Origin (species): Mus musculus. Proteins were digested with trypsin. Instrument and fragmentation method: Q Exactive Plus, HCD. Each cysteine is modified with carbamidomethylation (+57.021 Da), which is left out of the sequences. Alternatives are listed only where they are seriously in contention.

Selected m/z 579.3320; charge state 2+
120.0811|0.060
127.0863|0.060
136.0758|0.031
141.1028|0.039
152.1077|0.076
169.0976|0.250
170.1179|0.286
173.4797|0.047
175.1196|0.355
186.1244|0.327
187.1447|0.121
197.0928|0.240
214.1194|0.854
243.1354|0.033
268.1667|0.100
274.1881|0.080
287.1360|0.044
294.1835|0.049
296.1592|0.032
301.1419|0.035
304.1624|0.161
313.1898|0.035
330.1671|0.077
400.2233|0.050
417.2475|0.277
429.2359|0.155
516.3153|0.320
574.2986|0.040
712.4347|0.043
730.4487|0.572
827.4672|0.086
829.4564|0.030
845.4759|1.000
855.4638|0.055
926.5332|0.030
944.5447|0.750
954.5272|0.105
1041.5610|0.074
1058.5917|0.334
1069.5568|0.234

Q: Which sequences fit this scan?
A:
1) VNVDK[+86.0368]VLER	0.90

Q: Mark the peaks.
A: y1 at 175.1196, a2 at 186.1244, b2-NH3 at 197.0928, b2 at 214.1194, internal LE at 243.1354, y2-NH3 at 287.1360, b3-NH3 at 296.1592, y2 at 304.1624, b3 at 313.1898, internal DK[+86.0368] at 330.1671, y3-NH3 at 400.2233, y3 at 417.2475, internal VDK[+86.0368] at 429.2359, y4 at 516.3153, y5-H2O at 712.4347, y5 at 730.4487, y6-H2O at 827.4672, y6 at 845.4759, y7-H2O at 926.5332, y7 at 944.5447, y8-NH3 at 1041.5610, y8 at 1058.5917